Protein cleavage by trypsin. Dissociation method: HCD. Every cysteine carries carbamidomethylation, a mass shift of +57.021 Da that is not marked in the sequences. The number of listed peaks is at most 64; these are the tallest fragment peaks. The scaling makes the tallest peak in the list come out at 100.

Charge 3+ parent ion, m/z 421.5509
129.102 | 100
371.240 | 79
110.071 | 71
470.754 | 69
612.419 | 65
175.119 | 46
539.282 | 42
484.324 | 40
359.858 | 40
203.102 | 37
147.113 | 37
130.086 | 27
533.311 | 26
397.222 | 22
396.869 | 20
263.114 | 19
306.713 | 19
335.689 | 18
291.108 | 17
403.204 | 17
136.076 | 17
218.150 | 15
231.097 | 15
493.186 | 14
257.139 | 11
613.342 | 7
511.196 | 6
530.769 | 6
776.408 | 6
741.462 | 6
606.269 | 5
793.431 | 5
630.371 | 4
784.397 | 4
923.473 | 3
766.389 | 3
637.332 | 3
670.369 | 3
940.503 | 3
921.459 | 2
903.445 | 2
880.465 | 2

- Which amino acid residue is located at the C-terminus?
  Arginine (R).

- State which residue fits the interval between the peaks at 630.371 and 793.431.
  Measured gap 163.060 versus residue mass 163.063: a match to tyrosine (Y).

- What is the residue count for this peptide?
  10 residues.

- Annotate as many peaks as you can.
  y1 = 175.119, y5 = 630.371, y6 = 793.431, y6²⁺ = 397.222, y7 = 940.503, y7²⁺ = 470.754, y8²⁺ = 539.282, y8³⁺ = 359.858, y5-NH3 = 613.342, y6-NH3 = 776.408, y7-NH3 = 923.473, y8-NH3²⁺ = 530.769, imm H = 110.071, imm Y = 136.076

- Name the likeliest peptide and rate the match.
  GQHFYAVERR
Reliability: 0.99